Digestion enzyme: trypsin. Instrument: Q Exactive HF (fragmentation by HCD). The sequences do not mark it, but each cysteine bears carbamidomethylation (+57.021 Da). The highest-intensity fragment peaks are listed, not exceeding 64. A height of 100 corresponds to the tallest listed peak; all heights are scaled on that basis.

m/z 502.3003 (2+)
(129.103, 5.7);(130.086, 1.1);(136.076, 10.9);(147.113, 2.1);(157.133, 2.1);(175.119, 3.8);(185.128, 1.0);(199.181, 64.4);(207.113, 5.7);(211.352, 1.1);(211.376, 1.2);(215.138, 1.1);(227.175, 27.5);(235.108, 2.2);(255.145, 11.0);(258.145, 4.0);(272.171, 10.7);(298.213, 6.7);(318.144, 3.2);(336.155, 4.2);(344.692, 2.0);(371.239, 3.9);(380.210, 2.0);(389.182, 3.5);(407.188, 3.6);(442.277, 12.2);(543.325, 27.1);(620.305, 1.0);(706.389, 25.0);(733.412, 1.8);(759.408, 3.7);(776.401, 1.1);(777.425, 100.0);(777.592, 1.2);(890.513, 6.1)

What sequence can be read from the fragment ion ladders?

The precursor is at m/z 502.3003, its charge is 2+, and its neutral mass is 1002.586 Da.

Reading from the C-terminal end, the y series starts at water plus a proton (19.018):
y1 175.119: +156.101 = R
y2 272.171: +97.052 = P
y3 371.239: +99.068 = V
y4 442.277: +71.038 = A
y5 543.325: +101.048 = T
y6 706.389: +163.064 = Y
y7 777.425: +71.036 = A
y8 890.513: +113.088 = L/I
What remains between the final y ion and the whole peptide (MH+)? 113.08 = L/I

b-ion series, N-terminus onward, starting at 1.007 (a proton):
b2 227.175: +226.168 = maybe L/I + L/I
b3 298.213: +71.038 = A

The peptide in the match is LIAYTAVPR, at 1002.586 Da by calculation. The steps do not tell L from I, so the letters chosen there are not shown by the ladders.

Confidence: 99%
Assignments: 136.076 -> imm(Y), 157.133 -> IA-CO internal, 175.119 -> y1, 185.128 -> IA internal, 199.181 -> a2, 207.113 -> AY-CO internal, 227.175 -> b2, 235.108 -> AY internal, 255.145 -> y2-NH3, 272.171 -> y2, 298.213 -> b3, 318.144 -> AYT-H2O internal, 336.155 -> AYT internal, 344.692 -> y6-H2O^2, 371.239 -> y3, 380.210 -> y7-H2O^2, 442.277 -> y4, 543.325 -> y5, 706.389 -> y6, 759.408 -> y7-H2O, 777.425 -> y7, 890.513 -> y8